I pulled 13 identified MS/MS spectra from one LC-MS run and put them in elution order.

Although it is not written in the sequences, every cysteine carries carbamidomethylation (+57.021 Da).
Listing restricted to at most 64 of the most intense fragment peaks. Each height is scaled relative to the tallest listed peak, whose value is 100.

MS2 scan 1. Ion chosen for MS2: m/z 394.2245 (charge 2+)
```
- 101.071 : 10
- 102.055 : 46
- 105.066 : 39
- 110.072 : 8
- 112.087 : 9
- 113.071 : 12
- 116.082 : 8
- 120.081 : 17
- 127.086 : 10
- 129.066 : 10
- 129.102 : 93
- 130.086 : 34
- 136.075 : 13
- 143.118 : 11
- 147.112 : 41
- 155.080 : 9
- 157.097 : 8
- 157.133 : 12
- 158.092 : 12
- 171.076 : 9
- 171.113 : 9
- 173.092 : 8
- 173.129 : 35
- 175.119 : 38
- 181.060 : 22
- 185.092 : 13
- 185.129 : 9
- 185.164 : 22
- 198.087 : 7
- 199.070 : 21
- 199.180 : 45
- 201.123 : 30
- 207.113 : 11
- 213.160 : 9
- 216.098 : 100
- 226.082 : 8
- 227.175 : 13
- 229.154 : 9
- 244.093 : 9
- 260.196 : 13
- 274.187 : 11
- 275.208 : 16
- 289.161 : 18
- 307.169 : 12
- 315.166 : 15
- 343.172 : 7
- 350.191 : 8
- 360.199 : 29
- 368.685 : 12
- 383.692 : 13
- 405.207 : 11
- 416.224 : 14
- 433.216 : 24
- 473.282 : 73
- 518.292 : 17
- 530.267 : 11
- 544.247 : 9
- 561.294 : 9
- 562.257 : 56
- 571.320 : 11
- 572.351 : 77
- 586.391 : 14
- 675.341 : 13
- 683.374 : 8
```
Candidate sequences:
  SQVLAGGR - 0.98
Molecular formula: C32H58N12O11 | Explained intensity: 31%
What each peak is: {"175.119": "y1+", "289.161": "y3+", "360.199": "y4+", "473.282": "y5+", "572.351": "y6+", "216.098": "b2+", "315.166": "b3+", "158.092": "y1-NH3+", "343.172": "y4-NH3+", "198.087": "b2-H2O+", "199.070": "b2-NH3+", "101.071": "Imm-Q", "112.087": "Imm-R-NH3"}

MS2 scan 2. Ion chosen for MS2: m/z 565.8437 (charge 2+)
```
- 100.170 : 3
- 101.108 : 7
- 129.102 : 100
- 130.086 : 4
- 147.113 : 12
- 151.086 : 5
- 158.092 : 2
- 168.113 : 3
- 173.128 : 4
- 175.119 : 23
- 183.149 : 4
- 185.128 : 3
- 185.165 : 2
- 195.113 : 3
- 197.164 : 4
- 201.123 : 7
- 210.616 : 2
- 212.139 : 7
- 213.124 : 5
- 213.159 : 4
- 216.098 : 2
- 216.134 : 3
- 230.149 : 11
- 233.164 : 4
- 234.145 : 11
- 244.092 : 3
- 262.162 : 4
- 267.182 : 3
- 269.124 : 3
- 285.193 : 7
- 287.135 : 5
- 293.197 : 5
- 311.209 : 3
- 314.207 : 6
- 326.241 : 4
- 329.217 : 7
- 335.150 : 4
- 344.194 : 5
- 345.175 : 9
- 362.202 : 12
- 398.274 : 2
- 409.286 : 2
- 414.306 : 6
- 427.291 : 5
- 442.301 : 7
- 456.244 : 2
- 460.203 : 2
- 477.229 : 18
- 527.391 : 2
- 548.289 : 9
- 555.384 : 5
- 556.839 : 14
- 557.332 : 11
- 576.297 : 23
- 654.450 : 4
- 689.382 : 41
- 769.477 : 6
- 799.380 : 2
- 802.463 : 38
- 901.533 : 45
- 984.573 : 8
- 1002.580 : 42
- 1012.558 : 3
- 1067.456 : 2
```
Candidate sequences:
  KTVILVDQSK - 0.99
Molecular formula: C50H91N13O16 | Explained intensity: 82%
What each peak is: {"147.113": "y1+", "234.145": "y2+", "362.202": "y3+", "477.229": "y4+", "576.297": "y5+", "689.382": "y6+", "802.463": "y7+", "901.533": "y8+", "1002.580": "y9+", "230.149": "b2+", "329.217": "b3+", "442.301": "b4+", "555.384": "b5+", "654.450": "b6+", "769.477": "b7+", "984.573": "b9+", "129.102": "y1-H2O+", "130.086": "y1-NH3+", "216.134": "y2-H2O+", "344.194": "y3-H2O+", "345.175": "y3-NH3+", "460.203": "y4-NH3+", "212.139": "b2-H2O+", "213.124": "b2-NH3+", "311.209": "b3-H2O+", "101.108": "a1+", "414.306": "a4+", "527.391": "a5+", "556.839": "parent-H2O++", "557.332": "parent-NH3++", "173.128": "internal TV-CO", "185.165": "internal VI-CO", "201.123": "internal TV", "213.159": "internal VI", "216.098": "internal QS", "244.092": "internal DQ", "314.207": "internal TVI", "326.241": "internal VIL", "427.291": "internal TVIL", "456.244": "internal LVDQ"}

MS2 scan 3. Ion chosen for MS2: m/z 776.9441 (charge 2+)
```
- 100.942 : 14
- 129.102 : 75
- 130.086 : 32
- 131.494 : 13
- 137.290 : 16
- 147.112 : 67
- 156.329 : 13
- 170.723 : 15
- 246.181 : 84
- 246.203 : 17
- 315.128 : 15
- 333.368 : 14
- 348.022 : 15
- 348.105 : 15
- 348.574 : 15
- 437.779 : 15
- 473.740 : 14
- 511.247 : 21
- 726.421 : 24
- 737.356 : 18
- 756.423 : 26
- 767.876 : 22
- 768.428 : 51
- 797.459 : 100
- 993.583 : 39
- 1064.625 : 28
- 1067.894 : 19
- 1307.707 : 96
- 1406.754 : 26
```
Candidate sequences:
  RLQTQVAPVAQDVK - 0.90
Molecular formula: C67H117N21O21 | Explained intensity: 75%
What each peak is: {"147.112": "y1+", "246.181": "y2+", "756.423": "y7+", "726.421": "b6+", "797.459": "b7+", "993.583": "b9+", "1064.625": "b10+", "1307.707": "b12+", "1406.754": "b13+", "129.102": "y1-H2O+", "130.086": "y1-NH3+", "768.428": "parent-NH3++", "315.128": "internal AQD", "511.247": "internal PVAQD"}

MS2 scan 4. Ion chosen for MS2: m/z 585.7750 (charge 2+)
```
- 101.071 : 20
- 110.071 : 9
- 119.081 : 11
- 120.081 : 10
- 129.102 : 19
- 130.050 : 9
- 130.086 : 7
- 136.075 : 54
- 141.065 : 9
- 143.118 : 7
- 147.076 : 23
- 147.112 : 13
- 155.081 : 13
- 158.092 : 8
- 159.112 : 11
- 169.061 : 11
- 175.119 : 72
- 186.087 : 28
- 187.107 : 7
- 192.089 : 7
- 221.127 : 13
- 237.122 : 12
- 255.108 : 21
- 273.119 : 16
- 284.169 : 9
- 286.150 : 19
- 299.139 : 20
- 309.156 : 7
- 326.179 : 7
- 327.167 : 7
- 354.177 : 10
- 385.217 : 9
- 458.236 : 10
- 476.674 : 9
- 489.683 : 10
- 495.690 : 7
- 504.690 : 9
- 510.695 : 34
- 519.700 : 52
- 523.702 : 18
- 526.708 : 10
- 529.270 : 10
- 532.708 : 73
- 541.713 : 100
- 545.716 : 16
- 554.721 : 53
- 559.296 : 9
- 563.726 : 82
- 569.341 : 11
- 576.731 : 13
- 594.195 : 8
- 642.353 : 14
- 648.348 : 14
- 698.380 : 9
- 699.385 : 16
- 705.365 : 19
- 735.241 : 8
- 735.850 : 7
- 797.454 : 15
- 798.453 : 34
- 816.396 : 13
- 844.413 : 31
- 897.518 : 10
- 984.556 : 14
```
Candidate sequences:
  YYSDLAGPER - 0.99
Molecular formula: C52H75N13O18 | Explained intensity: 19%
What each peak is: {"175.119": "y1+", "458.236": "y4+", "529.270": "y5+", "642.353": "y6+", "844.413": "y8+", "158.092": "y1-NH3+", "286.150": "y2-H2O+", "299.139": "a2+", "136.075": "Imm-Y"}
Likely also present: ANSVVEAITHK, charge 2, m/z 584.82; its peaks: y1+ 147.112, b2+ 186.087, b3+ 273.119, y2+ 284.169, y3+ 385.217, y5+ 569.341, y6+ 698.380, y7+ 797.454

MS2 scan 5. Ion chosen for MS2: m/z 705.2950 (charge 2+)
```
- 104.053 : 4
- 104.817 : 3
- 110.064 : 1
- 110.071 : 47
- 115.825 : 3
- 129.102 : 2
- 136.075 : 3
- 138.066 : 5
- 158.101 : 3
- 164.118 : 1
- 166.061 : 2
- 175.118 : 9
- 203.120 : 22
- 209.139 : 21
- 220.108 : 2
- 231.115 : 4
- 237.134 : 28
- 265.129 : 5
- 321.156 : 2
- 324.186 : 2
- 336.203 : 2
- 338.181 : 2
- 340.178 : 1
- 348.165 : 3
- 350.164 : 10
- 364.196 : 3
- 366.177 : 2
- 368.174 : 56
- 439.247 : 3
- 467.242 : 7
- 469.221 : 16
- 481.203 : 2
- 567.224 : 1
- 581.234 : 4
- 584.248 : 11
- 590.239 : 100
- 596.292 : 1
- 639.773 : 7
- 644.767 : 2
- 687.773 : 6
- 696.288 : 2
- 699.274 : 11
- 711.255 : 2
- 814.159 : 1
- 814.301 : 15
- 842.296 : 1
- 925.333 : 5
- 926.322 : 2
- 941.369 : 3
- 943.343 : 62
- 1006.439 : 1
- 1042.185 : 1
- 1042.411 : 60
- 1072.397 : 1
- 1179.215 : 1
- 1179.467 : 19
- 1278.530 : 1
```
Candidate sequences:
  MVHVEDDDMYR - 0.99
Molecular formula: C58H88N16O21S2 | Explained intensity: 92%
What each peak is: {"175.118": "y1+", "338.181": "y2+", "469.221": "y3+", "584.248": "y4+", "699.274": "y5+", "814.301": "y6+", "943.343": "y7+", "1042.411": "y8+", "1179.467": "y9+", "590.239": "y9++", "1278.530": "y10+", "639.773": "y10++", "231.115": "b2+", "368.174": "b3+", "467.242": "b4+", "941.369": "b8+", "1072.397": "b9+", "321.156": "y2-NH3+", "567.224": "y4-NH3+", "925.333": "y7-H2O+", "926.322": "y7-NH3+", "581.234": "y9-H2O++", "350.164": "b3-H2O+", "203.120": "a2+", "340.178": "a3+", "439.247": "a4+", "696.288": "parent-H2O++", "209.139": "internal VH-CO", "237.134": "internal VH", "336.203": "internal VHV", "348.165": "internal HVE-H2O", "366.177": "internal HVE", "481.203": "internal HVED", "104.053": "Imm-M", "110.071": "Imm-H", "136.075": "Imm-Y"}

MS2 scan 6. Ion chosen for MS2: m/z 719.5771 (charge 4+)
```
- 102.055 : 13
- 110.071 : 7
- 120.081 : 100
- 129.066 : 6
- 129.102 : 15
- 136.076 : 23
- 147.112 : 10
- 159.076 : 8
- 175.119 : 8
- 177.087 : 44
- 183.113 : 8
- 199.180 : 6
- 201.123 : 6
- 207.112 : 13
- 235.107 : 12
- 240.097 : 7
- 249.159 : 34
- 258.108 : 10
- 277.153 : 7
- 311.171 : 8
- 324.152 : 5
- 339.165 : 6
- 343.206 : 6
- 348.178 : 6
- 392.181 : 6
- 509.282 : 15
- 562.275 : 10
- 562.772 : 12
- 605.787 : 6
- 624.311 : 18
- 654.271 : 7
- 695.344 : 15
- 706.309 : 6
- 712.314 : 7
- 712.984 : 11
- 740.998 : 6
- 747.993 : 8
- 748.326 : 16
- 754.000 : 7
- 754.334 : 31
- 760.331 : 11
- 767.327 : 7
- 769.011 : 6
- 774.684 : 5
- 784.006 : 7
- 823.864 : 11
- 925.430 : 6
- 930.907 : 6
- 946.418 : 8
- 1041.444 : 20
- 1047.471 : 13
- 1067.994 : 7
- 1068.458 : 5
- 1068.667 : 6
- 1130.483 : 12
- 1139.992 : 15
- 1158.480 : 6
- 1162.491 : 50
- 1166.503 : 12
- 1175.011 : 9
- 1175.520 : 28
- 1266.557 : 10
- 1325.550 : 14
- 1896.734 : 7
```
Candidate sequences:
  DKVGEVEEEDVIDGHADDEVADGPAHK - 0.90
Molecular formula: C119H183N33O50 | Explained intensity: 21%
What each peak is: {"147.112": "y1+", "509.282": "y5+", "624.311": "y6+", "695.344": "y7+", "348.178": "y7++", "767.327": "y15++", "823.864": "y16++", "930.907": "y18++", "1130.483": "b10+", "1041.444": "b19++", "129.102": "y1-H2O+", "339.165": "y7-H2O++", "1175.011": "b22-H2O++", "102.055": "Imm-E", "110.071": "Imm-H"}

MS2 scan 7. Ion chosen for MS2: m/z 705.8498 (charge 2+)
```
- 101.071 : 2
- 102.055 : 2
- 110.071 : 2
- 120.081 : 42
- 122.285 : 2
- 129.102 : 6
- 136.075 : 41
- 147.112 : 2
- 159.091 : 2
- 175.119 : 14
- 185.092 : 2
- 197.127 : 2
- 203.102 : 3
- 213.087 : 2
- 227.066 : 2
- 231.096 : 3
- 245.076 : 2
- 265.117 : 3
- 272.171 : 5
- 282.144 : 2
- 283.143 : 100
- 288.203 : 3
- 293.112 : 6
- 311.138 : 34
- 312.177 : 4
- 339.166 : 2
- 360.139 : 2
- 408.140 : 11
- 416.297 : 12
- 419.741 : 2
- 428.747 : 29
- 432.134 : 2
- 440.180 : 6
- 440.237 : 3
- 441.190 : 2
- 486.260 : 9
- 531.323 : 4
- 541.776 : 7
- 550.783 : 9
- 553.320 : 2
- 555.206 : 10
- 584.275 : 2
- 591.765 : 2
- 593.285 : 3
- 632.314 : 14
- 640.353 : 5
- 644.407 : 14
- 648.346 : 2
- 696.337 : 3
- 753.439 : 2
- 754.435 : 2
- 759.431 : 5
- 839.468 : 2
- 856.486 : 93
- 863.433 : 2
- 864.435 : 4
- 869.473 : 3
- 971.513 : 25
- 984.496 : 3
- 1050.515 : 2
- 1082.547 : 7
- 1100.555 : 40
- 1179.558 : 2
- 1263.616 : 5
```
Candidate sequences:
  FYEDPDLDKIR - 0.99
Molecular formula: C64H95N15O21 | Explained intensity: 87%
What each peak is: {"175.119": "y1+", "288.203": "y2+", "416.297": "y3+", "531.323": "y4+", "644.407": "y5+", "759.431": "y6+", "856.486": "y7+", "428.747": "y7++", "971.513": "y8+", "486.260": "y8++", "1100.555": "y9+", "550.783": "y9++", "1263.616": "y10+", "632.314": "y10++", "311.138": "b2+", "440.180": "b3+", "555.206": "b4+", "419.741": "y7-H2O++", "1082.547": "y9-H2O+", "541.776": "y9-H2O++", "283.143": "a2+", "185.092": "internal DP-CO", "213.087": "internal DP", "227.066": "internal ED-H2O", "245.076": "internal ED", "265.117": "internal YE-CO", "293.112": "internal YE", "408.140": "internal YED", "102.055": "Imm-E", "120.081": "Imm-F", "136.075": "Imm-Y"}

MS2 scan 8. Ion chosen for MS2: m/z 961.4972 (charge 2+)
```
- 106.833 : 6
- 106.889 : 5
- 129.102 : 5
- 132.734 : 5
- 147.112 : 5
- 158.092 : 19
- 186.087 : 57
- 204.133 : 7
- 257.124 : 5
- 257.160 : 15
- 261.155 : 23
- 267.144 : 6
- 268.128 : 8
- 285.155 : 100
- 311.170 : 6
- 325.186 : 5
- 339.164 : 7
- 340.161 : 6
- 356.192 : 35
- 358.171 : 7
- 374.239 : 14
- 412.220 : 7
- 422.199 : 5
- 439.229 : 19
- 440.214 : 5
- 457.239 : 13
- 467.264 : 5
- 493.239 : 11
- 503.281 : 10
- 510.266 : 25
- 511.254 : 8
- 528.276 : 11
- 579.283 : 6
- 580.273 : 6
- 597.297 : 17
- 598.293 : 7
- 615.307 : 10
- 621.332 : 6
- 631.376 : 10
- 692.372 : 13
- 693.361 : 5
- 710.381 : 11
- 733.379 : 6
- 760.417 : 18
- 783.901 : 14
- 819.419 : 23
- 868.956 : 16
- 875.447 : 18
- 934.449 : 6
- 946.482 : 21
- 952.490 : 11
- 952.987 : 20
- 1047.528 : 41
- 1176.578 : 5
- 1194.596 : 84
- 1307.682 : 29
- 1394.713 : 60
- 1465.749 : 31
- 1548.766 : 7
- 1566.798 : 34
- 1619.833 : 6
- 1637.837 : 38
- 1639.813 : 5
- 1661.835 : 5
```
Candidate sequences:
  NAVATASIFTADEKELGGK - 0.99
Molecular formula: C83H136N22O30 | Explained intensity: 82%
What each peak is: {"147.112": "y1+", "204.133": "y2+", "261.155": "y3+", "374.239": "y4+", "503.281": "y5+", "631.376": "y6+", "760.417": "y7+", "946.482": "y9+", "1194.596": "y11+", "1307.682": "y12+", "1394.713": "y13+", "1465.749": "y14+", "733.379": "y14++", "1566.798": "y15+", "783.901": "y15++", "1637.837": "y16+", "819.419": "y16++", "868.956": "y17++", "186.087": "b2+", "285.155": "b3+", "356.192": "b4+", "457.239": "b5+", "528.276": "b6+", "615.307": "b7+", "1661.835": "b16+", "129.102": "y1-H2O+", "1176.578": "y11-H2O+", "1619.833": "y16-H2O+", "267.144": "b3-H2O+", "268.128": "b3-NH3+", "339.164": "b4-NH3+", "439.229": "b5-H2O+", "440.214": "b5-NH3+", "510.266": "b6-H2O+", "511.254": "b6-NH3+", "597.297": "b7-H2O+", "710.381": "b8-H2O+", "158.092": "a2+", "257.160": "a3+", "952.490": "parent-H2O++", "952.987": "parent-NH3++"}

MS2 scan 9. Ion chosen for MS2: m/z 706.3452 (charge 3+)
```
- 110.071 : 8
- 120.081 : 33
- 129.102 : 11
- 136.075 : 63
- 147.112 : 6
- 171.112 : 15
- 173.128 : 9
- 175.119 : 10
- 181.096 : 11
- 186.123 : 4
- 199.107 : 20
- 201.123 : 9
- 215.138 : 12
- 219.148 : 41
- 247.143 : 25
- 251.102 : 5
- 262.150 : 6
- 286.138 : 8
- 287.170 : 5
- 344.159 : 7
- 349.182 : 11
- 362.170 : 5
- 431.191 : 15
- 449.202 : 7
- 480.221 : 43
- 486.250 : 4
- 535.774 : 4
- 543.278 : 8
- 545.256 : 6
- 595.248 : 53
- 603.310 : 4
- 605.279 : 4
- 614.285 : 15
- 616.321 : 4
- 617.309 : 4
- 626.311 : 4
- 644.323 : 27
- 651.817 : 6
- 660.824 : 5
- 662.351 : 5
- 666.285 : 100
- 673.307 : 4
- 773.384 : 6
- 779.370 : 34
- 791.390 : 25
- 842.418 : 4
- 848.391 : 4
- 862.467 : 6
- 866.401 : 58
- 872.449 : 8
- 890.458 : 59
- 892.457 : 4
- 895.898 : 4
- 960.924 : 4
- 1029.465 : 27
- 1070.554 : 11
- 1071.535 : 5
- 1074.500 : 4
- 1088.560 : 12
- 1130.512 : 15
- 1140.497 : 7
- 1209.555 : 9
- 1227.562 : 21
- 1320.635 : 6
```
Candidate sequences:
  VFTGKEEVPTYSLADMSSR - 0.99
Molecular formula: C92H145N23O32S | Explained intensity: 86%
What each peak is: {"175.119": "y1+", "262.150": "y2+", "349.182": "y3+", "480.221": "y4+", "595.248": "y5+", "666.285": "y6+", "779.370": "y7+", "866.401": "y8+", "1029.465": "y9+", "1130.512": "y10+", "1227.562": "y11+", "614.285": "y11++", "247.143": "b2+", "662.351": "b6+", "791.390": "b7+", "890.458": "b8+", "1088.560": "b10+", "626.311": "b11++", "848.391": "y8-H2O+", "1209.555": "y11-H2O+", "605.279": "y11-H2O++", "773.384": "b7-H2O+", "872.449": "b8-H2O+", "1070.554": "b10-H2O+", "1071.535": "b10-NH3+", "535.774": "b10-H2O++", "617.309": "b11-H2O++", "1320.635": "b12-H2O+", "660.824": "b12-H2O++", "219.148": "a2+", "862.467": "a8+", "171.112": "internal PT-CO", "173.128": "internal SL-CO", "181.096": "internal PT-H2O", "186.123": "internal GK", "199.107": "internal PT", "201.123": "internal SL", "251.102": "internal YS", "287.170": "internal TGK", "344.159": "internal PTY-H2O", "362.170": "internal PTY", "431.191": "internal LADM", "449.202": "internal PTYS", "120.081": "Imm-F", "136.075": "Imm-Y"}

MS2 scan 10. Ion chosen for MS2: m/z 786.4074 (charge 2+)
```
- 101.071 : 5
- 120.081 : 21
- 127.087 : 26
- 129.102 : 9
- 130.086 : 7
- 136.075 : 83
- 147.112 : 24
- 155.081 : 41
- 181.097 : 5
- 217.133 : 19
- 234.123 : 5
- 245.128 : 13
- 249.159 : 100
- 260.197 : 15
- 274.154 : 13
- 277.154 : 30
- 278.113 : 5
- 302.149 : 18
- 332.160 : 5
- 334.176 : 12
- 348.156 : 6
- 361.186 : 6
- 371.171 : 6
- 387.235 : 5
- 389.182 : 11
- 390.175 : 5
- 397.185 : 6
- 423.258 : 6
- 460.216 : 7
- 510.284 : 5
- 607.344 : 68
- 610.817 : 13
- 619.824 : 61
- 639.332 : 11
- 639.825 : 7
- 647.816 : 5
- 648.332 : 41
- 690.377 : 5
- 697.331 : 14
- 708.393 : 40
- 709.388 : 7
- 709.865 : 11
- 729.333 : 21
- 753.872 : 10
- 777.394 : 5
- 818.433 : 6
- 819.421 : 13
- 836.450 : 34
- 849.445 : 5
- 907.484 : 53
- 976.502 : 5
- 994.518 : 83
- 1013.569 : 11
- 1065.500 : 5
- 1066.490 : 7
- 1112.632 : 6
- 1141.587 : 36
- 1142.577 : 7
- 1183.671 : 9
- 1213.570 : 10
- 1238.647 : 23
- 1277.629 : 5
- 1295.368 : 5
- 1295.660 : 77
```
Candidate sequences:
  YLGPFSAQTPSYLK - 0.99
Molecular formula: C75H110N16O21 | Explained intensity: 83%
What each peak is: {"147.112": "y1+", "260.197": "y2+", "423.258": "y3+", "607.344": "y5+", "708.393": "y6+", "836.450": "y7+", "907.484": "y8+", "994.518": "y9+", "1141.587": "y10+", "1238.647": "y11+", "619.824": "y11++", "1295.660": "y12+", "648.332": "y12++", "277.154": "b2+", "334.176": "b3+", "129.102": "y1-H2O+", "130.086": "y1-NH3+", "690.377": "y6-H2O+", "818.433": "y7-H2O+", "819.421": "y7-NH3+", "976.502": "y9-H2O+", "610.817": "y11-H2O++", "639.332": "y12-H2O++", "639.825": "y12-NH3++", "249.159": "a2+", "777.394": "parent-H2O++", "127.087": "internal GP-CO", "155.081": "internal GP", "217.133": "internal PF-CO", "245.128": "internal PF", "302.149": "internal GPF", "332.160": "internal PFS", "348.156": "internal PSY", "389.182": "internal GPFS", "101.071": "Imm-Q", "120.081": "Imm-F", "136.075": "Imm-Y"}

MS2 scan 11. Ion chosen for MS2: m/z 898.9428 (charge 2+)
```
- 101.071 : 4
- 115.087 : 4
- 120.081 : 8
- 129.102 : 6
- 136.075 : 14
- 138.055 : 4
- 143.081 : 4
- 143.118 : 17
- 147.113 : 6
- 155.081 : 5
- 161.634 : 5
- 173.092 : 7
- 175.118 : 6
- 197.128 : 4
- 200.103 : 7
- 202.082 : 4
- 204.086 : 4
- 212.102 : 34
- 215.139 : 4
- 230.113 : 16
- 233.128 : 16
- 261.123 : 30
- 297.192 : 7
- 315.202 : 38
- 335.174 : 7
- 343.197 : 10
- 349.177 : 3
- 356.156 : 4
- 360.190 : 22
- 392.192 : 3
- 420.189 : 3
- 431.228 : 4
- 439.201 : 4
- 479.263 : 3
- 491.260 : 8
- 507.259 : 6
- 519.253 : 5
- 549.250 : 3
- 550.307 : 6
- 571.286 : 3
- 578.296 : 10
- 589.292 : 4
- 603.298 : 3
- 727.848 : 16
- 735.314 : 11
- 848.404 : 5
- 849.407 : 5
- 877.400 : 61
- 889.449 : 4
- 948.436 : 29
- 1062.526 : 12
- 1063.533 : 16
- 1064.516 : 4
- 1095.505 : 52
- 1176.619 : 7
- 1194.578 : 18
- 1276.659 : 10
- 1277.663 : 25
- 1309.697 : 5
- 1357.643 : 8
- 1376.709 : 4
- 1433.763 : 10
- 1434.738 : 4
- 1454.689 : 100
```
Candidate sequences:
  ATGIPYVFAPCIATCR - 0.99
Molecular formula: C80H125N21O22S2 | Explained intensity: 66%
What each peak is: {"175.118": "y1+", "877.400": "y7+", "948.436": "y8+", "1095.505": "y9+", "1194.578": "y10+", "1357.643": "y11+", "1454.689": "y12+", "727.848": "y12++", "173.092": "b2+", "230.113": "b3+", "343.197": "b4+", "155.081": "b2-H2O+", "212.102": "b3-H2O+", "315.202": "a4+", "233.128": "internal PY-CO", "261.123": "internal PY", "360.190": "internal PYV", "431.228": "internal GIPY", "507.259": "internal PYVF", "578.296": "internal PYVFA", "120.081": "Imm-F", "136.075": "Imm-Y"}
Likely also present: AAGYGVTILTLGEEASDK, charge 2, m/z 897.96; its peaks: b2+ 143.081, y1+ 147.113, b3+ 200.103, b5+ 420.189, b6+ 519.253, y5+ 549.250, y7+ 735.314, y8+ 848.404, y10+ 1062.526, y12+ 1276.659

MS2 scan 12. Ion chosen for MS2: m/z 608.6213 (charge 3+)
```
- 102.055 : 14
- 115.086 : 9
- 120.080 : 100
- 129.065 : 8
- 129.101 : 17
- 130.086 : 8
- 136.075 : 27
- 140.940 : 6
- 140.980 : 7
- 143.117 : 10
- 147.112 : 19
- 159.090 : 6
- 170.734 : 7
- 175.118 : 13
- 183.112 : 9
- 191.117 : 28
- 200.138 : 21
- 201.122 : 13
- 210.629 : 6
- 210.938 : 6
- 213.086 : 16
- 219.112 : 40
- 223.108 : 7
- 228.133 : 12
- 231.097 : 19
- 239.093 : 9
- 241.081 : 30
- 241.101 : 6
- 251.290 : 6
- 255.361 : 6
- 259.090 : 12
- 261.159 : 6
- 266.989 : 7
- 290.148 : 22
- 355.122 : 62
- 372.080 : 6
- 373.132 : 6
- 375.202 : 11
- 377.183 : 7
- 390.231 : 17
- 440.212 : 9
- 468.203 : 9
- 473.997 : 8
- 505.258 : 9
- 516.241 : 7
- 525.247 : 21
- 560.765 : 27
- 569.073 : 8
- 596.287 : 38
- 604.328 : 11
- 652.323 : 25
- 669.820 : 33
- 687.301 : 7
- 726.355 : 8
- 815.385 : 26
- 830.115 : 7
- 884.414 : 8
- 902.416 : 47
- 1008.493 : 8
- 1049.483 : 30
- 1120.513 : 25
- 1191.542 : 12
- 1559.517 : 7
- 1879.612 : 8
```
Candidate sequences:
  EENLFAAFSYFDKDK - 0.99
Molecular formula: C85H118N18O27 | Explained intensity: 76%
What each peak is: {"147.112": "y1+", "390.231": "y3+", "505.258": "y4+", "652.323": "y5+", "815.385": "y6+", "902.416": "y7+", "1049.483": "y8+", "525.247": "y8++", "1120.513": "y9+", "560.765": "y9++", "596.287": "y10++", "669.820": "y11++", "726.355": "y12++", "259.090": "b2+", "373.132": "b3+", "129.101": "y1-H2O+", "130.086": "y1-NH3+", "884.414": "y7-H2O+", "516.241": "y8-H2O++", "241.081": "b2-H2O+", "355.122": "b3-H2O+", "468.203": "b4-H2O+", "687.301": "b6-NH3+", "102.055": "a1+", "231.097": "a2+", "191.117": "internal FA-CO", "200.138": "internal NL-CO", "219.112": "internal FA", "228.133": "internal NL", "261.159": "internal LF", "290.148": "internal FAA", "375.202": "internal NLF", "120.080": "Imm-F", "136.075": "Imm-Y"}

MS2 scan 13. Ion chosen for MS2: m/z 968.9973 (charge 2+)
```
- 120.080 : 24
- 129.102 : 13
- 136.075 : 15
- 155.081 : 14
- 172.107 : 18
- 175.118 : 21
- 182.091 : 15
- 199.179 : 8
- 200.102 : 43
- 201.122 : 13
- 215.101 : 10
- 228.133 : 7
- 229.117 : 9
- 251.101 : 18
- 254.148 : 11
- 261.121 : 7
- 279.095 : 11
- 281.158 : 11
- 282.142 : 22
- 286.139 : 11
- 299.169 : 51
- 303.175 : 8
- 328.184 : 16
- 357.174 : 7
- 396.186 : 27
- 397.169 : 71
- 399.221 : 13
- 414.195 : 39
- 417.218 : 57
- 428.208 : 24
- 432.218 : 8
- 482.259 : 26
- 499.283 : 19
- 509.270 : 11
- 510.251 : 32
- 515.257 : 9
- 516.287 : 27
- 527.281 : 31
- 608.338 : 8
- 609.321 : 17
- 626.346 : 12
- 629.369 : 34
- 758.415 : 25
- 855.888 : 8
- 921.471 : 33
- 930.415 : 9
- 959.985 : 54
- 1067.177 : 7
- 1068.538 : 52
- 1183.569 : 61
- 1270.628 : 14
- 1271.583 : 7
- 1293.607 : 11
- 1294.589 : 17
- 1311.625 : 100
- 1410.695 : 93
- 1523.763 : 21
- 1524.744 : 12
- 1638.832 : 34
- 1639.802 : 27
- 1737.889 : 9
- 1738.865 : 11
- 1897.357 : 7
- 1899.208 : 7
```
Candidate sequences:
  QAVDIVQDFYELVNQR - 0.90
Molecular formula: C86H133N23O28 | Explained intensity: 80%
What each peak is: {"175.118": "y1+", "303.175": "y2+", "417.218": "y3+", "516.287": "y4+", "629.369": "y5+", "758.415": "y6+", "921.471": "y7+", "1068.538": "y8+", "1183.569": "y9+", "1311.625": "y10+", "1410.695": "y11+", "1523.763": "y12+", "1737.889": "y14+", "200.102": "b2+", "299.169": "b3+", "414.195": "b4+", "527.281": "b5+", "626.346": "b6+", "1293.607": "y10-H2O+", "1294.589": "y10-NH3+", "182.091": "b2-H2O+", "281.158": "b3-H2O+", "282.142": "b3-NH3+", "396.186": "b4-H2O+", "397.169": "b4-NH3+", "509.270": "b5-H2O+", "510.251": "b5-NH3+", "608.338": "b6-H2O+", "609.321": "b6-NH3+", "172.107": "a2+", "499.283": "a5+", "959.985": "parent-H2O++", "201.122": "internal DI-CO", "215.101": "internal VD", "228.133": "internal VQ", "229.117": "internal DI", "286.139": "internal AVD", "328.184": "internal VDI", "399.221": "internal AVDI", "120.080": "Imm-F", "136.075": "Imm-Y"}

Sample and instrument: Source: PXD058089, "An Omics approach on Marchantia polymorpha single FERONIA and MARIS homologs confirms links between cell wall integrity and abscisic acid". Source organism: Marchantia polymorpha. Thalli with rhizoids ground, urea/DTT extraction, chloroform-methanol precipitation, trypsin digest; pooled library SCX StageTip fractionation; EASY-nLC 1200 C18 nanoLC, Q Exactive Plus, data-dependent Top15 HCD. Digestion: trypsin. Precursors were fragmented using HCD; instrument: Q Exactive Plus.